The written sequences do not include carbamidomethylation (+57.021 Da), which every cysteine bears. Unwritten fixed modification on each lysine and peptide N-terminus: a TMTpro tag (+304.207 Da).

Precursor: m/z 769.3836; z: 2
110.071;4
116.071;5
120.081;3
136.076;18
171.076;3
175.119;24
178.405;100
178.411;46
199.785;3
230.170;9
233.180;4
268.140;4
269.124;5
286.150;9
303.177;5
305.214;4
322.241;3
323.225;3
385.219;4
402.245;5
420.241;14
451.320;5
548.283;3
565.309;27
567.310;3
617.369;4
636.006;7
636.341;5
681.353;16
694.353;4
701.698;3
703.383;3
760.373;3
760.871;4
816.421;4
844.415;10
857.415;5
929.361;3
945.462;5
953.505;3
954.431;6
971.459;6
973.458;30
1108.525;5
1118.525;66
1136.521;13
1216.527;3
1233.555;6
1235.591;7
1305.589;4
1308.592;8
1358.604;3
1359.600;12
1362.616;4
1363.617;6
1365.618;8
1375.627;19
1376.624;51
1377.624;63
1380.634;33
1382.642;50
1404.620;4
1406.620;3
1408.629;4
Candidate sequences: {"DFNYEYVQR": "near certain, 99%"}
PTMs: only the fixed ones; Chemical formula: C64[13C]7H101N15[15N]2O21; Calculated monoisotopic mass: 1536.7533 Da; Error: -0.5 ppm; Share of listed intensity explained: 38%; Backbone bonds with an ion: 8 of 8; Protein: Lysine-specific demethylase 2B (KDM2B, Q8NHM5); Protein positions: 91-99; Species: Homo sapiens; Observed mass: 1536.753 Da
Annotation:
- y1, 175.119
- y2, 303.177
- y3, 402.245
- y4, 565.309
- y5, 694.353
- y6, 857.415
- y7, 971.459
- y8, 1118.525
- b1, 420.241
- b2, 567.310
- b3, 681.353
- b4, 844.415
- b5, 973.458
- b6, 1136.521
- b7, 1235.591
- y2-NH3, 286.150
- y3-NH3, 385.219
- y4-NH3, 548.283
- y7-NH3, 954.431
- a4, 816.421
- a5, 945.462
- a6, 1108.525
- parent-H2O++, 760.373
- parent-NH3++, 760.871
- F immonium, 120.081
- Y immonium, 136.076
- tag ion, 305.214

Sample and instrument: Sampled organism(s): Homo sapiens. The protein sample was treated with trypsin for digestion. Mass spectrometer Orbitrap Fusion Lumos, fragmentation HCD.